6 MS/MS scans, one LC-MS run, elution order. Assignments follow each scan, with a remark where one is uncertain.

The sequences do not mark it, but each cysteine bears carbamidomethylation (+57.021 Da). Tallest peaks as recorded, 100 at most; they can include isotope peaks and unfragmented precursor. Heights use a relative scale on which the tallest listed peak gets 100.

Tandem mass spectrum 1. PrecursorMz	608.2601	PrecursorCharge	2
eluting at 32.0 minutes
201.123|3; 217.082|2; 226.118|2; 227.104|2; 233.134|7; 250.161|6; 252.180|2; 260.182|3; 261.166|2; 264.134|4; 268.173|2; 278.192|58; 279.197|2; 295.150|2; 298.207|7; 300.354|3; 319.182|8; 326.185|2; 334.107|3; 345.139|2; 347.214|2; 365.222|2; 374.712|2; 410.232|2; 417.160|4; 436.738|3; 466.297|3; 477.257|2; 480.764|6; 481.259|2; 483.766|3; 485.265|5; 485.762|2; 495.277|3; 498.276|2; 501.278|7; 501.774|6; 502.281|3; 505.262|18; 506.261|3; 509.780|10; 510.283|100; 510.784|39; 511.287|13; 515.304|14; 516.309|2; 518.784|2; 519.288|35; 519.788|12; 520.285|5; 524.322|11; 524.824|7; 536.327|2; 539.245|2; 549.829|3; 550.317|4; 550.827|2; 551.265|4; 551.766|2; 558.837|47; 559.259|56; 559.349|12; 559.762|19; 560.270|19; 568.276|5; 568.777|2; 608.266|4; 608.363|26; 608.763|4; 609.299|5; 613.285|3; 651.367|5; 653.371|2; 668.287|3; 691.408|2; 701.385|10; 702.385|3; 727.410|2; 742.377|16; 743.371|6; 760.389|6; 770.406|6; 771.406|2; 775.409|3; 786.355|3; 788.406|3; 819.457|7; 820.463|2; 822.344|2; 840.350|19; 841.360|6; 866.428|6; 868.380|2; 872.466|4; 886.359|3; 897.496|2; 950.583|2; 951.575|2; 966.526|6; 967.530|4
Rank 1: SR[Label:13C(6)]S[Phospho]WPAS[Phospho]PR[Label:13C(6)]
Chance of being right: 0.98
PTMs: a heavy SILAC label on R2, phosphorylation on S3, phosphorylation on S7 and a heavy SILAC label on R9
Precursor error: +1.6 ppm
Bond coverage: 4 of 8
Observed mass: 1214.506 Da
Interpreted peaks: b(2)-NH3 = 233.134; b(2) = 250.161; y(2)-H2O = 260.182; y(2)-NH3 = 261.166; y(2) = 278.192; y(2) isotope = 279.197; b(3)-H3PO4 = 319.182; y(3)-H3PO4 = 347.214; b(3) = 417.160; b(4)-H3PO4 = 505.262; b(4)-H3PO4 isotope = 506.261; y(5)-H3PO4 = 515.304; y(5)-H3PO4 isotope = 516.309; precursor++ = 608.266; precursor++ isotope = 608.763; y(5) = 613.285; y(6)-H3PO4 = 701.385; y(6)-H3PO4 isotope = 702.385; b(7)-H3PO4 = 840.350; b(7)-H3PO4 isotope = 841.360; y(7)-H3PO4 = 868.380

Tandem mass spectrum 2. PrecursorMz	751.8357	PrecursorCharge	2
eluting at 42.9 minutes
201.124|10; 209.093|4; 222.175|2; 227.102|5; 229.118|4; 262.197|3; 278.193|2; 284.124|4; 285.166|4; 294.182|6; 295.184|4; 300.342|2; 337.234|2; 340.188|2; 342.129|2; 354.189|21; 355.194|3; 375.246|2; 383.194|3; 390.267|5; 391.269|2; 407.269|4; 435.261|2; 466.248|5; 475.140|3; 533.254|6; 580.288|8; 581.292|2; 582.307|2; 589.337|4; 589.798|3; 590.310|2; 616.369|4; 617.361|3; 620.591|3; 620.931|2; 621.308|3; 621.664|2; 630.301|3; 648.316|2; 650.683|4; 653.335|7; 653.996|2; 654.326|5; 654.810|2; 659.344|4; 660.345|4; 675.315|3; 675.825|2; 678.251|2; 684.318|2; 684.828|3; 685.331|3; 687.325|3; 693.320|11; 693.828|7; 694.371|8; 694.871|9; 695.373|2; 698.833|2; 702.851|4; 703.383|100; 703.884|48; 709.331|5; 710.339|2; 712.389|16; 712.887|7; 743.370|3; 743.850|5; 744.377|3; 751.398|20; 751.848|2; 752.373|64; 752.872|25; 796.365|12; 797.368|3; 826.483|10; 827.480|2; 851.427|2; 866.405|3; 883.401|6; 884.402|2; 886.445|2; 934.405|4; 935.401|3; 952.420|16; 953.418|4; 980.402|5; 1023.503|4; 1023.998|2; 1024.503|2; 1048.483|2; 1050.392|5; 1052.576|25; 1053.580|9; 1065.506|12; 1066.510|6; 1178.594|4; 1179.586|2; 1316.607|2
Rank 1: EPLLS[Phospho]SSENGNGGR[Label:13C(6)]
Chance of being right: 0.99
PTMs: phosphorylation on S5 and a heavy SILAC label on R14
Precursor error: +4.2 ppm
Bond coverage: 9 of 13
Observed mass: 1501.657 Da
Interpreted peaks: b(2)-H2O = 209.093; b(2) = 227.102; b(3) = 340.188; b(4)-H2O = 435.261; y(5) = 466.248; y(11)-H3PO4++ = 533.254; y(6) = 580.288; y(6) isotope = 581.292; y(12)-H3PO4++ = 589.798; y(13)++ = 687.325; precursor-H3PO4++ = 702.851; y(7) = 709.331; y(7) isotope = 710.339; y(8) = 796.365; y(8) isotope = 797.368; y(9) = 883.401; y(9) isotope = 884.402; y(10)-H3PO4 = 952.420; y(10)-H3PO4 isotope = 953.418; y(10) = 1050.392; y(11)-H3PO4 = 1065.506; y(11)-H3PO4 isotope = 1066.510; y(12)-H3PO4 = 1178.594

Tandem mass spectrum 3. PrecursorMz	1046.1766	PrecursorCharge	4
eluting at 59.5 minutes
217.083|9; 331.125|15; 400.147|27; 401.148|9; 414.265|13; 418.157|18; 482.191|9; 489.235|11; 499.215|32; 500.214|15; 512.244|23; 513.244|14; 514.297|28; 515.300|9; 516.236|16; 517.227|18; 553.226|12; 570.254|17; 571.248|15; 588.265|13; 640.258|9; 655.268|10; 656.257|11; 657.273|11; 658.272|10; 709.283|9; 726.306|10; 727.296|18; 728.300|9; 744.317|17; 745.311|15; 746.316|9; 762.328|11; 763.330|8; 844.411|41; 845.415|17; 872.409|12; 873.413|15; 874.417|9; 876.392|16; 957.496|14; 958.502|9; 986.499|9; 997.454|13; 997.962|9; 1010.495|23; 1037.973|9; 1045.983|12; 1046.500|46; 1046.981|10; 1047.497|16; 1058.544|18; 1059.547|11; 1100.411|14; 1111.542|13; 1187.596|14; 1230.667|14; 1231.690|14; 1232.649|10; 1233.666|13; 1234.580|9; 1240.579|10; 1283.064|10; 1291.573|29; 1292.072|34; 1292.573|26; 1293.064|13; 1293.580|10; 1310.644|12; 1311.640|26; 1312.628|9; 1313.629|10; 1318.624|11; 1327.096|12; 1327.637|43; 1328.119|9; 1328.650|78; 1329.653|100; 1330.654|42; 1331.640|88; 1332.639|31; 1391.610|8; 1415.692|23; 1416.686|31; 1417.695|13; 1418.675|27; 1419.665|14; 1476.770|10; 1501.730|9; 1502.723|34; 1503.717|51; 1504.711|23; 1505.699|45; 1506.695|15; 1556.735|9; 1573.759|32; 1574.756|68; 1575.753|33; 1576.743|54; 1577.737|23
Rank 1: QASEQENEDS[Phospho]MAEAPESNHPEDQETMETISQDPEHK[Label:2H(4)]
Chance of being right: 0.90
PTMs: phosphorylation on S10 and a SILAC label on K36
Precursor error: +4.8 ppm
Bond coverage: 9 of 35
Observed mass: 4180.677 Da
Interpreted peaks: y(4) = 514.297; y(4) isotope = 515.300; b(6)-H2O = 655.268; b(6)-NH3 = 656.257; y(7) = 844.411; y(7) isotope = 845.415; y(8) = 957.496; y(8) isotope = 958.502; y(9) = 1058.544; y(9) isotope = 1059.547; b(10)-H3PO4 = 1100.411; y(10) = 1187.596; y(22)++ = 1291.573; y(22)++ isotope = 1292.072; y(22)++ 2nd isotope = 1292.573; y(22)++ 3rd isotope = 1293.064; y(11) = 1318.624; y(23)++ = 1327.096; y(24)++ = 1391.610

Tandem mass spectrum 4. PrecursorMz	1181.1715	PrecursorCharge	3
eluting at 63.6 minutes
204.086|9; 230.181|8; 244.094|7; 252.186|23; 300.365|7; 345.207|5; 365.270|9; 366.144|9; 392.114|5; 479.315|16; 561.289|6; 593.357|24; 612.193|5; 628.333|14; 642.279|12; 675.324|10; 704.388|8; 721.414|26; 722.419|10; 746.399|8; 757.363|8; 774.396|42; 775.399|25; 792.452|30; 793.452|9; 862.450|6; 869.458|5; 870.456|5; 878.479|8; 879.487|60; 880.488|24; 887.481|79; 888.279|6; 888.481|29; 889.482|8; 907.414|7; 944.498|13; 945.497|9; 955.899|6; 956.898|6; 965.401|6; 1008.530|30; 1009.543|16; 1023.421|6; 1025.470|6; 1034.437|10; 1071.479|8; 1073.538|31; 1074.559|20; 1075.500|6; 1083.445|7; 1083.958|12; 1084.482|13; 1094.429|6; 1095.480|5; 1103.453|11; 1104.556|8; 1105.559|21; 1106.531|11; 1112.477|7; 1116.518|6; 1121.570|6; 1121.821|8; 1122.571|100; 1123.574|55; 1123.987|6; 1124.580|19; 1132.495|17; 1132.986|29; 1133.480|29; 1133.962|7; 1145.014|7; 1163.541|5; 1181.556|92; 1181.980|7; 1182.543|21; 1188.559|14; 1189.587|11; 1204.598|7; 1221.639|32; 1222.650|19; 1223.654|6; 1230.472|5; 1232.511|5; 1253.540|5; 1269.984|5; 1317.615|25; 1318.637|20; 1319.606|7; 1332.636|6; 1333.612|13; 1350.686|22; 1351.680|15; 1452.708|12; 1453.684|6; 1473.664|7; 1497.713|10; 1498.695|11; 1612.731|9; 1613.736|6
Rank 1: K[Label:2H(4)]PDSENVLGEDESS[Phospho]DDQDM[Oxidation]EVNESAQNNLTK[Label:2H(4)]
Chance of being right: 0.55
Competing matches: K[Label:2H(4)]PDSENVLGEDES[Phospho]SDDQDM[Oxidation]EVNESAQNNLTK[Label:2H(4)] 0.45
The peaks do not settle the modification site.
Observed mass: 3540.493 Da
Interpreted peaks under the best match: b(2) = 230.181; internal EN = 244.094; y(2) = 252.186; b(3) = 345.207; y(3) = 365.270; internal DM[Oxidation]E = 392.114; y(4) = 479.315; b(5) = 561.289; y(5) = 593.357; b(6) = 675.324; y(6)-NH3 = 704.388; y(6) = 721.414; y(6) isotope = 722.419; a(7) = 746.399; b(7)-NH3 = 757.363; b(7) = 774.396; b(7) isotope = 775.399; y(7) = 792.452; y(7) isotope = 793.452; y(8)-NH3 = 862.450; b(8)-H2O = 869.458; b(8)-NH3 = 870.456; y(8) = 879.487; y(8) isotope = 880.488; b(8) = 887.481; b(8) isotope = 888.481; b(8) 2nd isotope = 889.482; b(9) = 944.498; b(9) isotope = 945.497; y(9) = 1008.530; b(10) = 1073.538; y(10)-H2O = 1104.556; y(10)-NH3 = 1105.559; y(10) = 1122.571; y(10) isotope = 1123.574; y(10) 2nd isotope = 1124.580; b(11) = 1188.559; y(11)-NH3 = 1204.598; y(11) = 1221.639; y(11) isotope = 1222.650; y(11) 2nd isotope = 1223.654; b(12) = 1317.615; y(12) = 1350.686; y(12) isotope = 1351.680; b(14)-H3PO4 = 1473.664; y(13) = 1497.713; y(14) = 1612.731; y(14) isotope = 1613.736

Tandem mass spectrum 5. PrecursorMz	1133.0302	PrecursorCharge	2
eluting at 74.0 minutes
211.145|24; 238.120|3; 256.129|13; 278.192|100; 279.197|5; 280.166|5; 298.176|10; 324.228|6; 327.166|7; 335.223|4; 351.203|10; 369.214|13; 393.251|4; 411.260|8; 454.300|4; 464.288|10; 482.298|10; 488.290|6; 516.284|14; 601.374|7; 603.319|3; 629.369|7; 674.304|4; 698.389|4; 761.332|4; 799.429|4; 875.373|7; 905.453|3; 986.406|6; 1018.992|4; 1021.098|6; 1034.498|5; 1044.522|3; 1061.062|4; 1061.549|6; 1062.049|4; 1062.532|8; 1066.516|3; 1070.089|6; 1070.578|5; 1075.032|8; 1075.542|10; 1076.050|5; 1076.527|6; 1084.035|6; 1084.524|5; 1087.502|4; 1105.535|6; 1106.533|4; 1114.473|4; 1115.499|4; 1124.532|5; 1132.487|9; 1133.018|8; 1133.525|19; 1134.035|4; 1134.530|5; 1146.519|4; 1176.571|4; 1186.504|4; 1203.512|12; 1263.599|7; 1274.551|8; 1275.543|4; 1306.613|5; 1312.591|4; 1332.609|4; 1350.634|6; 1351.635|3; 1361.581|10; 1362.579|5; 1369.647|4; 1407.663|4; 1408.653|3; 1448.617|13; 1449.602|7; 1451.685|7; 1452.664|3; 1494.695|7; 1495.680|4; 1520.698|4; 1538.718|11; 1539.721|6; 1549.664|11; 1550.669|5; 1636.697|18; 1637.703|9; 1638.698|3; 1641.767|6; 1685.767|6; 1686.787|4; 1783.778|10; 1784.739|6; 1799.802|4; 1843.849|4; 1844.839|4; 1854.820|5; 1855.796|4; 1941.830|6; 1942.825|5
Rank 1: IPISAFSTSSAAEQNSNTT[Phospho]PR[Label:13C(6)]
Chance of being right: 0.99
PTMs: phosphorylation on T19 and a heavy SILAC label on R21
Precursor error: +1.8 ppm
Bond coverage: 14 of 20
Observed mass: 2264.046 Da
Interpreted peaks: b(2) = 211.145; y(2) = 278.192; y(2) isotope = 279.197; internal PIS-H2O = 280.166; internal PIS = 298.176; b(3) = 324.228; internal PISA = 369.214; b(4)-H2O = 393.251; b(4) = 411.260; a(5) = 454.300; b(5)-H2O = 464.288; b(5) = 482.298; internal PISAF = 516.284; a(6) = 601.374; internal PISAFS = 603.319; b(6) = 629.369; y(5) = 674.304; b(7)-H2O = 698.389; y(6) = 761.332; b(8)-H2O = 799.429; y(7) = 875.373; y(8)-H3PO4 = 905.453; y(8)-NH3 = 986.406; y(9)-H3PO4 = 1034.498; precursor-H3PO4++ = 1084.035; y(10)-H3PO4 = 1105.535; y(10)-H3PO4 isotope = 1106.533; y(9)-H2O = 1114.473; y(11)-H3PO4 = 1176.571; y(10) = 1203.512; y(12)-H3PO4 = 1263.599; y(11) = 1274.551; y(11) isotope = 1275.543; y(13)-H3PO4 = 1350.634; y(13)-H3PO4 isotope = 1351.635; y(12) = 1361.581; y(12) isotope = 1362.579; y(13) = 1448.617; y(14)-H3PO4 = 1451.685; y(15)-H3PO4 = 1538.718; y(15)-H3PO4 isotope = 1539.721; y(14) = 1549.664; y(14) isotope = 1550.669; y(15) = 1636.697; y(15) isotope = 1637.703; y(15) 2nd isotope = 1638.698; y(16) = 1783.778; y(18)-H3PO4 = 1843.849; y(18)-H3PO4 isotope = 1844.839; y(18) = 1941.830; y(18) isotope = 1942.825

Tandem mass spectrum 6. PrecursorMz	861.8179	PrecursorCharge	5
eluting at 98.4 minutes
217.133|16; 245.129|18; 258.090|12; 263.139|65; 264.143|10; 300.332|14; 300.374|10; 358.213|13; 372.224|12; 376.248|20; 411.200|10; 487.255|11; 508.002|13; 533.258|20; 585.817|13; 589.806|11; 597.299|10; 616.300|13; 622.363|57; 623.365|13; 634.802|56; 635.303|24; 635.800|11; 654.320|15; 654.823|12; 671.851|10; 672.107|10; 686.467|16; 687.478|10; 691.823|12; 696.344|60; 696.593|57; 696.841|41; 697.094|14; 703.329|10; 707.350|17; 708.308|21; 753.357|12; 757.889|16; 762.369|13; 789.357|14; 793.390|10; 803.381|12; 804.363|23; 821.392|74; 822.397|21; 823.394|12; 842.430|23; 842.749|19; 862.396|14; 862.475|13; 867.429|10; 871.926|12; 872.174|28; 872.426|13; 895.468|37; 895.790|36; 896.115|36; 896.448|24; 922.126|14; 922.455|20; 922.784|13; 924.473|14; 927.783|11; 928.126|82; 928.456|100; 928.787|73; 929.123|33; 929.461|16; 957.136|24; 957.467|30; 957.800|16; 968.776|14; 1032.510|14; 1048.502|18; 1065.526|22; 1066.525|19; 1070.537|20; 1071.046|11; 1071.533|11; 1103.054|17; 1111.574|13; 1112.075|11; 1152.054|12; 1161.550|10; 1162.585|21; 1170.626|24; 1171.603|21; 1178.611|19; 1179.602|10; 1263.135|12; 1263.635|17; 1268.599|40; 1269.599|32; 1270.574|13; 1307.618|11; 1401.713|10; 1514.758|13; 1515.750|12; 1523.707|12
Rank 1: NPGSTNHIPFLEESPCGSQISSEHSVIK[Label:2H(4)]PPLGDS[Phospho]PGSLSR[Label:13C(6)]
Chance of being right: 0.90
PTMs: a SILAC label on K28, phosphorylation on S34 and a heavy SILAC label on R40
Precursor error: +1.8 ppm
Bond coverage: 12 of 39
Observed mass: 4304.053 Da
Interpreted peaks: internal PF-CO = 217.133; internal PF = 245.129; internal PC = 258.090; internal IPF = 358.213; b(8)++ = 411.200; internal PFLE = 487.255; b(10)++ = 533.258; y(12)-H3PO4++ = 585.817; b(11)++ = 589.806; internal PFLEE = 616.300; y(6) = 622.363; y(6) isotope = 623.365; y(12)++ = 634.802; y(12)++ isotope = 635.303; y(12)++ 2nd isotope = 635.800; b(12)++ = 654.320; b(12)++ isotope = 654.823; internal PFLEES = 703.329; b(7) = 708.308; b(14)-H2O++ = 753.357; b(14)++ = 762.369; y(7) = 789.357; a(8) = 793.390; b(8)-H2O = 803.381; b(8)-NH3 = 804.363; b(8) = 821.392; b(8) isotope = 822.397; b(8) 2nd isotope = 823.394; y(24)+++ = 842.430; y(26)+++ = 928.126; y(26)+++ isotope = 928.456; y(26)+++ 2nd isotope = 928.787; y(26)+++ 3rd isotope = 929.123; y(27)+++ = 957.136; y(27)+++ isotope = 957.467; y(27)+++ 2nd isotope = 957.800; b(10)-NH3 = 1048.502; b(10) = 1065.526; b(10) isotope = 1066.525; y(20)++ = 1070.537; y(20)++ isotope = 1071.046; b(11)-NH3 = 1161.550; y(12)-H3PO4 = 1170.626; b(11) = 1178.611; y(24)++ = 1263.135; y(24)++ isotope = 1263.635; y(12) = 1268.599; y(12) isotope = 1269.599; b(12) = 1307.618; b(14) = 1523.707

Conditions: Taxonomy: Homo sapiens. Recorded for this sample: strain: Jurkat (CD22BBz CAR clone) co-incubated with NALM6; material: cells; time: 15 min co-incubation; extract: phosphopeptides (TiO2 and Fe-NTA enrichment); fraction: high pH fraction 6. The proteins had been digested by trypsin. Note that the data were acquired on Q Exactive HF-X with HCD fragmentation.